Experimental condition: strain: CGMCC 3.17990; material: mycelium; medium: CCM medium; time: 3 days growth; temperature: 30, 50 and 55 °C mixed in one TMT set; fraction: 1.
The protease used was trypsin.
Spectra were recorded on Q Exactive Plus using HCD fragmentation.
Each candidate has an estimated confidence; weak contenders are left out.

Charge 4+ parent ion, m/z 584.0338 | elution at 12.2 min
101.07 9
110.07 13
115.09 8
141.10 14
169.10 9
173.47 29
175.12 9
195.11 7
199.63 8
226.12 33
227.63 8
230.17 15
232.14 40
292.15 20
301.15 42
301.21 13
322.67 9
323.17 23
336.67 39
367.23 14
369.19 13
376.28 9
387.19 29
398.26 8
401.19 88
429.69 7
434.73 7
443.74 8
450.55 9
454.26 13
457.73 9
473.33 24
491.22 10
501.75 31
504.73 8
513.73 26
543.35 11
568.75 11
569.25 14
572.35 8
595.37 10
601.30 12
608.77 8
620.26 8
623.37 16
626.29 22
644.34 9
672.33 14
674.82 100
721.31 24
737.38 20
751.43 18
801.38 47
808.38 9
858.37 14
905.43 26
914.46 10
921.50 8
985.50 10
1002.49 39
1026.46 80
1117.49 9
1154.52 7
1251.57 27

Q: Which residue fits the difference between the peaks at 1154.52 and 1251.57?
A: Taking the difference yields 97.05, in agreement with proline (P), residue mass 97.05.

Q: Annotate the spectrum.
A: imm Q 101.07 | imm H 110.07 | int. AP-CO 141.10 | int. AP 169.10 | y1 175.12 | int. PP 195.11 | int. PQ 226.12 | b2^2 227.63 | intact tag 230.17 | y2 232.14 | b3-H2O^2 292.15 | b3^2 301.15 | int. PPQ 323.17 | b4^2 336.67 | b1 367.23 | b5^2 401.19 | y8^2 429.69 | b2 454.26 | b6^2 457.73 | y5 491.22 | y10-H2O^2 504.73 | y10^2 513.73 | y11-H2O^2 568.75 | y11-NH3^2 569.25 | b3 601.30 | y6 620.26 | y12^2 626.29 | a4 644.34 | b4 672.33 | y13^2 674.82 | y7 721.31 | b5-CH4SO 737.38 | b5 801.38 | y8 858.37 | b6 914.46 | b7-CH4SO 921.50 | b7 985.50 | y10 1026.46 | y11 1154.52 | y12 1251.57

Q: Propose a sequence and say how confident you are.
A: [TMT6plex]-HSM[Oxidation]AEIAPPQPAHTEGSDGR, 99%

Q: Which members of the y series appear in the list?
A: y1, y2, y5, y6, y7, y8, y10, y11, y12 and y13.

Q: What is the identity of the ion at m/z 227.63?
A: m/z 227.63 is identified as b2^2, representing the first 2 residues (HS), charge 2+.